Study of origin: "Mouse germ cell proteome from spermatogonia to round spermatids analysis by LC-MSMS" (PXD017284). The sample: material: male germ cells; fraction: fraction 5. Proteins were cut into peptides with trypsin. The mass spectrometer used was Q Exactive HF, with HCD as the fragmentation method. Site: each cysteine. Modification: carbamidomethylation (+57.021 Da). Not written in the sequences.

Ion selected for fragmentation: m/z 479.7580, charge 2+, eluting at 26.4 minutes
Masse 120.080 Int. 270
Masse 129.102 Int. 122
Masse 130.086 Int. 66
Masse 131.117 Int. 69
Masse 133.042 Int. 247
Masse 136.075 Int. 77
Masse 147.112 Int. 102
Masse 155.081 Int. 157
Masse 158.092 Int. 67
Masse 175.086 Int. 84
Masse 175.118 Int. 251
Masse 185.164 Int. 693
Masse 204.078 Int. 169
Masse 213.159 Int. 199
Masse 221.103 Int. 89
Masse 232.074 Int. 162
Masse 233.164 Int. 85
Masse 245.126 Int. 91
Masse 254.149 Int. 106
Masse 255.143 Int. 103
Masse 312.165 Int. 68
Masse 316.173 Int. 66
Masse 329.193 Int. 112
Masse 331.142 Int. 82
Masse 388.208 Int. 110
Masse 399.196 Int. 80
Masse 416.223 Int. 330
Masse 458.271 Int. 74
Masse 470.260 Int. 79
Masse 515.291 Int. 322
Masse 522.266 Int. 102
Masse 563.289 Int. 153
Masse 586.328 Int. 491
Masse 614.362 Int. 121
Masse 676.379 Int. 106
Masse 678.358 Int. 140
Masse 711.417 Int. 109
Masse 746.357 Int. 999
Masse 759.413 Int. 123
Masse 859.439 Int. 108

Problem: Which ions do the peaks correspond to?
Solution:
y1 +R 175.12
y3 +GP 329.19
y4 +S 416.22
y5 +V 515.29
y6 +A 586.33
y7 +C 746.36
y8 +L 859.44
b2 +VL 213.16
y1-NH3 158.09
y2-NH3 255.14
y3-NH3 312.17
y4-NH3 399.20
a2 185.16
internal GP 155.08
internal CA-CO 204.08
internal CA 232.07
internal CAV 331.14
Imm-C(cam) 133.04

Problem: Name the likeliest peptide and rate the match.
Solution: VLCAVSGPR
Reliability: confident, 99%

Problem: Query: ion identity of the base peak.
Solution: The peak at m/z 746.357 is assigned to y7, which represents the last 7 residues (CAVSGPR), charge 1+.

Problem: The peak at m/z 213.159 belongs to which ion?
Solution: The peak at m/z 213.159 comes from b2, that is, the first 2 residues (VL), charge 1+.

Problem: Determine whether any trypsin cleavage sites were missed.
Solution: Missed cleavages: none.

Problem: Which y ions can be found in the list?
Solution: y1, y3, y4, y5, y6, y7 and y8.